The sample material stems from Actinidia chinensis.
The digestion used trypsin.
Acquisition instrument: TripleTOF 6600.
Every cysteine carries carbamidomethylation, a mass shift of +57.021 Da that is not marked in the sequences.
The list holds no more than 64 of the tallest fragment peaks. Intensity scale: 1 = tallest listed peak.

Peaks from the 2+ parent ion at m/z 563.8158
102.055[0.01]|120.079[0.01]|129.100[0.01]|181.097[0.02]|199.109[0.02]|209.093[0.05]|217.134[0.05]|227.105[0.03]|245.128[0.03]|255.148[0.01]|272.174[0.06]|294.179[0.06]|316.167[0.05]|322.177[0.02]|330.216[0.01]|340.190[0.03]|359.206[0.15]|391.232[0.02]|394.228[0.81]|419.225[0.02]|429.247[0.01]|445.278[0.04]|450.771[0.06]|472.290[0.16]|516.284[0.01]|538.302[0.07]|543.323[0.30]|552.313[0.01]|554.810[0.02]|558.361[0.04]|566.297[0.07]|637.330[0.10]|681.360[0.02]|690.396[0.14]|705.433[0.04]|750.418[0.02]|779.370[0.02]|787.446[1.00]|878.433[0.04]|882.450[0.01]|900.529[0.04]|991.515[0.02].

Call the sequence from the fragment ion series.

The precursor sits at m/z 563.8158 with charge 2+, so the neutral mass is 1125.617 Da.

y ladder from the C-terminus, baseline water + proton = 19.018:
y2 272.174: +253.156 = tentatively P + R, order unknown
y3 359.206: +87.032 = S
y4 472.290: +113.084 = L/I
y5 543.323: +71.033 = A
y6 690.396: +147.073 = F
y7 787.446: +97.050 = P
y8 900.529: +113.083 = L/I
What is left from the last y ion to MH+: 226.10 = tentatively E + P, order unknown

Reading from the N-terminal end, the b series starts at a proton (1.007):
b2 227.105: +226.098 = tentatively E + P, order unknown
b3 340.190: +113.085 = L/I

Result: [226.098 Da]LPFALS[253.156 Da], incomplete where a mass is shown. L = Leu or Ile.

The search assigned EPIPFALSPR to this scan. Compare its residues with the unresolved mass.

EP accounts for the 226.098 gap (calc. 226.095).
PR accounts for the 253.156 gap (calc. 253.154).
Its calculated mass is 1125.618 Da, and the precursor gives 1125.617.

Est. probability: 99%
Fragment annotation: 787.446 y7, 394.228 y7²⁺, 543.323 y5, 472.290 y4, 359.206 y3, 690.396 y6, 637.330 b6-H2O, 566.297 b5-H2O, 272.174 y2, 450.771 y8²⁺, 217.134 PF-CO internal, 209.093 b2-H2O, 316.167 PFA internal, 900.529 y8, 245.128 PF internal, 340.190 b3, 227.105 b2, 750.418 b7-H2O, 419.225 b4-H2O, 554.810 p-H2O²⁺, 322.177 b3-H2O, 199.109 a2, 120.079 imm(F), 255.148 y2-NH3, 516.284 PFALS internal, 102.055 a1